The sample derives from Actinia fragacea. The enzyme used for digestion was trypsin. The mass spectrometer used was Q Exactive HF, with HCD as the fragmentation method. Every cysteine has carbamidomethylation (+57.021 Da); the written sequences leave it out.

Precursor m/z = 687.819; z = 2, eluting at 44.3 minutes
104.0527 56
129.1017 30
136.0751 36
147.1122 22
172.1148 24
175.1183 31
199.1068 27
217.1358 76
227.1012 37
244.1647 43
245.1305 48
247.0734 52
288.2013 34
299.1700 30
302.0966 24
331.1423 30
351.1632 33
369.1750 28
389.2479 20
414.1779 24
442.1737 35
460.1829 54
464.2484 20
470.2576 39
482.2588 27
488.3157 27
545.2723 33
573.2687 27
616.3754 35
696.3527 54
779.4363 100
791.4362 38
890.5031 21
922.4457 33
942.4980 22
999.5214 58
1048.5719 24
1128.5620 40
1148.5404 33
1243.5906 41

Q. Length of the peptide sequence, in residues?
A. 11 residues in total.

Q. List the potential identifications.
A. MDEGYYQVTLR - 0.99

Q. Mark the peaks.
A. 104.05 = M immonium; 136.08 = Y immonium; 175.12 = y(1); 247.07 = b(2); 288.20 = y(2); 302.10 = int. DEG; 389.25 = y(3); 488.32 = y(4); 616.38 = y(5); 779.44 = y(6); 942.50 = y(7); 999.52 = y(8); 1128.56 = y(9); 1243.59 = y(10)

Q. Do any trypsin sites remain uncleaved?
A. No missed cleavages.

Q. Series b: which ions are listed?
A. b2.

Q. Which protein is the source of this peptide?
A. Hemicentin-1-like (LOC116295302, A0A6P8I233, Actinia tenebrosa), residues 228 to 238 (not unique: other genes encoding it, 1).

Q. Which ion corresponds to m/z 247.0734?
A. The ion observed at m/z 247.0734 is b(2). It represents the first 2 residues (MD), charge 1+.